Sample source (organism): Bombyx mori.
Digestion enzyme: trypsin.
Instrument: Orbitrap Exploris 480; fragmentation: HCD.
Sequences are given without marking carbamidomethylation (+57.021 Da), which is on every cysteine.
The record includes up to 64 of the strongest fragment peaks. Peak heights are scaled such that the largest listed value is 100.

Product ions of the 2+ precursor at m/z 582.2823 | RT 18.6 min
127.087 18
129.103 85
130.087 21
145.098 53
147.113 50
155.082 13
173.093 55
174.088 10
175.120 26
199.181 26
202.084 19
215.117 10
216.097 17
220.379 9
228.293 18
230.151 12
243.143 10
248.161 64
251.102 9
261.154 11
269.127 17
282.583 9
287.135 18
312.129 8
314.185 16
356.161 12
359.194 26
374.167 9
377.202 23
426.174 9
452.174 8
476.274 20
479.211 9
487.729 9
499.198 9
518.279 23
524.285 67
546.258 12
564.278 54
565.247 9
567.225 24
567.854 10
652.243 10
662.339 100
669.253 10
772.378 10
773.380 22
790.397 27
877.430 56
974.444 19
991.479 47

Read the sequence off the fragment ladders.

Precursor neutral mass is 1162.550 Da (m/z 582.2823, charge state 2+).

The y series goes from the C-terminus, and its starting value is water plus a proton (19.018):
y1 147.113: +128.095 = K
y2 248.161: +101.048 = T
y3 377.202: +129.041 = E
y4 476.274: +99.072 = V
y? 662.339: +186.065 = a gap consistent with W, or A + D, or E + G
y? 790.397: +128.058 = Q
y? 877.430: +87.033 = S
y? 991.479: +114.049 = N
The whole peptide (MH+) lies 172.08 above the last y ion, matching a gap consistent with A + T

Stepping through the b ions from the N-terminus, beginning from a proton (1.007):
b2 173.093: +172.086 = a gap consistent with A + T
b3 287.135: +114.042 = N
b4 374.167: +87.032 = S

Together the steps give [172.086 Da]NSQ[186.065 Da]VETK, with each open stretch written as its mass.

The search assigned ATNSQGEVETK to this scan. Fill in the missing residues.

172.086 = AT (calculated 172.085)
186.065 = GE (calculated 186.064)
Peptide mass: 1162.547 Da (calculated).

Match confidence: 0.99
Identified fragments: 129.103 = y1-H2O, 130.087 = y1-NH3, 145.098 = a2, 147.113 = y1, 155.082 = b2-H2O, 173.093 = b2, 174.088 = internal NS-CO, 202.084 = internal NS, 216.097 = internal TN, 230.151 = y2-H2O, 248.161 = y2, 269.127 = b3-H2O, 287.135 = b3, 356.161 = b4-H2O, 359.194 = y3-H2O, 374.167 = b4, 377.202 = y3, 476.274 = y4, 487.729 = y9-NH3^2, 662.339 = y6, 790.397 = y7, 877.430 = y8, 974.444 = y9-NH3, 991.479 = y9